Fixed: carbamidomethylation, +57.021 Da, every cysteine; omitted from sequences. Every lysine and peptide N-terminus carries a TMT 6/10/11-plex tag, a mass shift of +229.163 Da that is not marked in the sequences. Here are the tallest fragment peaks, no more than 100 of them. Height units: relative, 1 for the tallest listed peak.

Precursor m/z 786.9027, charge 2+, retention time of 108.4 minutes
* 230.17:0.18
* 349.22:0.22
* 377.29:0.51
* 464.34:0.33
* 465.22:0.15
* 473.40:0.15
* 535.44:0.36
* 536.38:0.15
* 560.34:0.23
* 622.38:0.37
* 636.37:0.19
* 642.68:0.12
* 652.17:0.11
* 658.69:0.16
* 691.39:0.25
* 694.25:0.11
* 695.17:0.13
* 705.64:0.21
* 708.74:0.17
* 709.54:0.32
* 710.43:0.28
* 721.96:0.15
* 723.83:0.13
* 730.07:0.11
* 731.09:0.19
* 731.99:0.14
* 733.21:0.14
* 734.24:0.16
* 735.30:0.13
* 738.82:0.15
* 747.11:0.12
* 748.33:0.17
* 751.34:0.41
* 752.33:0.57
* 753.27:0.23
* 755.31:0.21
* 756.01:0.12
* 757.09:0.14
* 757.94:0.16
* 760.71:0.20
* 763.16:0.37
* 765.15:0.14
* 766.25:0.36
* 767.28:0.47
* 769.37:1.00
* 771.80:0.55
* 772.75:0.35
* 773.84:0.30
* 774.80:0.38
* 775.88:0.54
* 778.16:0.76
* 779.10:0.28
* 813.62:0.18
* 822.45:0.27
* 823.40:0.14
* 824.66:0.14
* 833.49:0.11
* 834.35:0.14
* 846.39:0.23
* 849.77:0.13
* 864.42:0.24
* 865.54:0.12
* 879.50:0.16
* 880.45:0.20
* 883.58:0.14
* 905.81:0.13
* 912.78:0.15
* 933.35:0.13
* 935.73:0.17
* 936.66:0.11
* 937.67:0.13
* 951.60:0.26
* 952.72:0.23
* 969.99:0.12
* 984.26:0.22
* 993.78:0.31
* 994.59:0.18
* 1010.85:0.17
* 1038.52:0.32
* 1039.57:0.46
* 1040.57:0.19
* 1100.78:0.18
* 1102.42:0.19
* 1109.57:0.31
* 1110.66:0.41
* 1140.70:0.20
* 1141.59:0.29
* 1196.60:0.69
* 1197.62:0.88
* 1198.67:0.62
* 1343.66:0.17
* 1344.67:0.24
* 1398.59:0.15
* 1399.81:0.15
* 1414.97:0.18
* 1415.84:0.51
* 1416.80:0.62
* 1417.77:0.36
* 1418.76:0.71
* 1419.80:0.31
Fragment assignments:
349.22: a1
377.29: b1
464.34: b2
535.44: b3
536.38: b3+i
622.38: b4
691.39: b5-18
694.25: y8
709.54: b5
751.34: y9
778.16: prec-18^2
822.45: b6
823.40: b6+i
864.42: y10
865.54: y10+i
879.50: b7
951.60: y11
1038.52: y12
1109.57: y13
1140.70: b10
1196.60: y14
1197.62: b11
1198.67: b11+i
Possible sequences:
1. FSASSLGGGFGGGSR (very high)
Modified residues: only the fixed ones
Theoretical neutral mass: 1571.7895 Da
Mass error: +0.9 ppm
Intensity explained: 30%
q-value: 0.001
From protein: Keratin, type I cytoskeletal 9 (KRT9, P35527)
Position in protein: 81-95
Taxon: Homo sapiens
Precursor neutral mass: 1571.791 Da

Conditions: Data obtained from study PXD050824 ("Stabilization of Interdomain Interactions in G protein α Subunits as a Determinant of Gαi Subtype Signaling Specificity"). The sample analysed here came from Homo sapiens. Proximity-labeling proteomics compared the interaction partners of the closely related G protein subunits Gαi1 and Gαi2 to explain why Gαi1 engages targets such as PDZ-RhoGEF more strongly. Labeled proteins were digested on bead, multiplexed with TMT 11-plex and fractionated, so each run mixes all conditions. Digestion: trypsin. Instrument: Orbitrap Fusion; fragmentation: CID. MS2 resolution: low (0.5 m/z tolerance).